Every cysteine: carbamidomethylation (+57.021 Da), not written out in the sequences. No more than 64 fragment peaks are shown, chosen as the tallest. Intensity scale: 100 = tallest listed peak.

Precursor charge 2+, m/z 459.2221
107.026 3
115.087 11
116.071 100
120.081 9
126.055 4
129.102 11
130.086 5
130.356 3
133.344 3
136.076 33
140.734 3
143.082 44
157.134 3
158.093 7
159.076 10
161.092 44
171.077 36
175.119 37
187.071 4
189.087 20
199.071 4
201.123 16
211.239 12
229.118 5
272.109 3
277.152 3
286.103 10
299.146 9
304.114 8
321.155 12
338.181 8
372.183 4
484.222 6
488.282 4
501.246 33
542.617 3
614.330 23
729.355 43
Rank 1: STDIYYR [99%]
PTMs: none; Chemical formula: C41H60N10O14; Monoisotopic mass: 916.4290 Da; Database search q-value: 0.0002; Protein match: Outer membrane protein assembly factor BamA (bamA, Q0KA24); Residues: 524-530; Order not fixed by the main ion series: S1-T2
Explained peaks: a2 161.092; y5 729.355; y1 175.119; b2-H2O 171.077; y3 501.246; imm. Y 136.076; y4 614.330; b2 189.087; int. DI-CO 201.123; y2-NH3 321.155; b3-H2O 286.103; y2 338.181; b3 304.114; y1-NH3 158.093; y3-NH3 484.222; int. DI 229.118

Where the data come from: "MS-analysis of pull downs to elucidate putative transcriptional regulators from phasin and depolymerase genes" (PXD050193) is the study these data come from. Source organism: Cupriavidus necator H16. Experimental condition: strain: Re2058/pCB113 (derived from H16); material: promoter pull-down eluate from crude protein extract; medium: mineral salts medium with canola oil and urea; treatment: promoter DNA pull-down. The enzyme used for digestion was trypsin. Instrument | Q Exactive HF. Fragment m/z values are singly charged equivalents where a charge could be assigned, and as recorded otherwise.